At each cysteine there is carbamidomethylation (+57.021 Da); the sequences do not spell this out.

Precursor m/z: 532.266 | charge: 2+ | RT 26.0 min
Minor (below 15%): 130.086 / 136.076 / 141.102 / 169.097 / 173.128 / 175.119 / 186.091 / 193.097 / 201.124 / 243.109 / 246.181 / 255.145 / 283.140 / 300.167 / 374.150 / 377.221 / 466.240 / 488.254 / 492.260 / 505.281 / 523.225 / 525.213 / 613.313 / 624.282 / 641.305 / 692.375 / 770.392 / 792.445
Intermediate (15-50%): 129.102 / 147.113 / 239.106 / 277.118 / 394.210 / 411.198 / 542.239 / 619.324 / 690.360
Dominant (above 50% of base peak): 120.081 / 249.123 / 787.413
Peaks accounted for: y1 147.11, y2 246.18, y3 377.22, y4 505.28, y5 619.32, y6 690.36, y7 787.41, y7^2+ 394.21, b2 277.12, y1-H2O 129.10, y1-NH3 130.09, y4-NH3 488.25, y7-NH3 770.39, a2 249.12, internal PA-CO 141.10, internal PA 169.10, internal NQ 243.11, internal PAN 283.14, internal NQM 374.15, internal PANQ 411.20, internal PANQM 542.24, internal PANQMV 641.31, Imm-F 120.08
Best match: FEPANQMVK [0.99]
PTMs: none; Formula: C47H74N12O14S; Calculated mass: 1062.5168 Da; Bond coverage: 7 of 8; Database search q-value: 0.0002

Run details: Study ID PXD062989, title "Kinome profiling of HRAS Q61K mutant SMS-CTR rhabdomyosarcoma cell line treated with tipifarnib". The analysed material came from Homo sapiens. Experimental condition: strain: SMS-CTR; material: rhabdomyosarcoma cell line; genotype: HRAS Q61K mutant; extract: multiplexed kinase inhibitor bead enrichment. The protease here was trypsin. Spectra from Q Exactive HF, fragmentation method HCD.